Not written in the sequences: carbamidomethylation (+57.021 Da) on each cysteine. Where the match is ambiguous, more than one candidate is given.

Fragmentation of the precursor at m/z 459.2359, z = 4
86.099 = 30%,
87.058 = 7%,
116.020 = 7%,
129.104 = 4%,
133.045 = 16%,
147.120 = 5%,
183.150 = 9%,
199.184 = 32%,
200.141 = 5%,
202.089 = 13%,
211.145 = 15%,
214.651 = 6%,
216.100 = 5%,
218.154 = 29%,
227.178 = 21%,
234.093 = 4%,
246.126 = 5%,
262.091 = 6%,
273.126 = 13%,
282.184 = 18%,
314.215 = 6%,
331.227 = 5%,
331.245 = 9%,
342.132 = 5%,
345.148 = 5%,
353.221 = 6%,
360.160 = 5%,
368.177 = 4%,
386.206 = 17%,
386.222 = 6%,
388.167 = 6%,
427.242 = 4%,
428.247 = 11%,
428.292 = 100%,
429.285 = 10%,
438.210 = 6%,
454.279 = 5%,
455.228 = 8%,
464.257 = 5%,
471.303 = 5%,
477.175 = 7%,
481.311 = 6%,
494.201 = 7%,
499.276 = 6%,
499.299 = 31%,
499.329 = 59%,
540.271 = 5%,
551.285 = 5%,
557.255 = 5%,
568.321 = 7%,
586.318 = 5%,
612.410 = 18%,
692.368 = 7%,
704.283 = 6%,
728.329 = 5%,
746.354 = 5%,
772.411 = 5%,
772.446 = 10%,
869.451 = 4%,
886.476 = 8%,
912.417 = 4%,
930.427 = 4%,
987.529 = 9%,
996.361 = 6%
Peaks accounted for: [(428.292, "y4"), (214.651, "y4^2"), (499.329, "y5 +A"), (612.410, "y6 +L"), (772.446, "y7 +C"), (886.476, "y8 +N"), (987.529, "y9 +T"), (227.178, "b2 +II"), (428.247, "b4 +SN"), (586.318, "b6 +AS"), (746.354, "b7 +C"), (129.104, "y1-18"), (200.141, "y2-18"), (869.451, "y8-17"), (728.329, "b7-18"), (930.427, "b9-18"), (199.184, "a2"), (183.150, "PL-28 internal"), (211.145, "PL internal"), (216.100, "TN internal"), (282.184, "LAP internal"), (353.221, "APLA internal"), (386.206, "ISNA internal"), (388.167, "NCL internal"), (477.175, "CTTN internal"), (86.099, "immonium L/I"), (133.045, "immonium C(cam)")]
Peptide call: IISNASCTTNCLAPLAK
Probability: 99%
Alternative assignments: none in contention
Chemical formula: C76H132N22O26S2 | Error: +1.1 ppm | Source protein: Glyceraldehyde-3-phosphate dehydrogenase (GAPDH, P04406) | Position in protein: 146-162 | Organism: Homo sapiens | Measured neutral mass: 1832.914 Da

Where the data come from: The sample is from Homo sapiens. Cleavage enzyme: trypsin. Acquisition instrument: TripleTOF 5600.